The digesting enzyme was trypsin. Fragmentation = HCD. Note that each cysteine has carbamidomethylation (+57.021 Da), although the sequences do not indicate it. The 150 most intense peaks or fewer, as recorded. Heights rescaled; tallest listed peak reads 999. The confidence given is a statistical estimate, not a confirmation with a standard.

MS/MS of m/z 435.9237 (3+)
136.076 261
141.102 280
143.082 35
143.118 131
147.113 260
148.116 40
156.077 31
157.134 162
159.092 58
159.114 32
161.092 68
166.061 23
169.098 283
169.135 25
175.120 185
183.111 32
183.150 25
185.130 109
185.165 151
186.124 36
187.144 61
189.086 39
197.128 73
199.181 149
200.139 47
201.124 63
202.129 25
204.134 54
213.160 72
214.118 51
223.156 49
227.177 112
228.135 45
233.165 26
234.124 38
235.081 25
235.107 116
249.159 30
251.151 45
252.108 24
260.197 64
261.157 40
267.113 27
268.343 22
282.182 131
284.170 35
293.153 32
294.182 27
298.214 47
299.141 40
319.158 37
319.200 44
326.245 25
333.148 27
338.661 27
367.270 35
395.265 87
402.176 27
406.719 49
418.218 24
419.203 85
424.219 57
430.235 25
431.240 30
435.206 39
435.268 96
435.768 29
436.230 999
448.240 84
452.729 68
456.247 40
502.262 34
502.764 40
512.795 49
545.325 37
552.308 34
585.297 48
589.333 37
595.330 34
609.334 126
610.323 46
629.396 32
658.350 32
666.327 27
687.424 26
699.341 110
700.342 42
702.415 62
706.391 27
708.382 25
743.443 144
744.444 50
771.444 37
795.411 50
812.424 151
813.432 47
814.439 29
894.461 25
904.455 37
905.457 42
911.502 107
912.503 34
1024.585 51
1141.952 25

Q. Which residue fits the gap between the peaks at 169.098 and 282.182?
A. Gap: 113.084 | Match: leucine or isoleucine (L/I) | Residue mass: 113.084

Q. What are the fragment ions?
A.
141.10 → a2
147.11 → y1
148.12 → y1+i
169.10 → b2
200.14 → y2-18
201.12 → y2-17
282.18 → b3
293.15 → y5^2
298.21 → internal ALL
319.20 → y3
326.25 → internal LLV
367.27 → a4
395.27 → b4
406.72 → y7^2
430.24 → y4-18
448.24 → y4
456.25 → y8^2
512.80 → y9^2
585.30 → y5
699.34 → y6
700.34 → y6+i
795.41 → y7-17
812.42 → y7
813.43 → y7+i
814.44 → y7+2i
894.46 → y8-17
911.50 → y8
912.50 → y8+i
1024.59 → y9

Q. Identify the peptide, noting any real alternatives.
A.
- PALLVLNHETAK 99%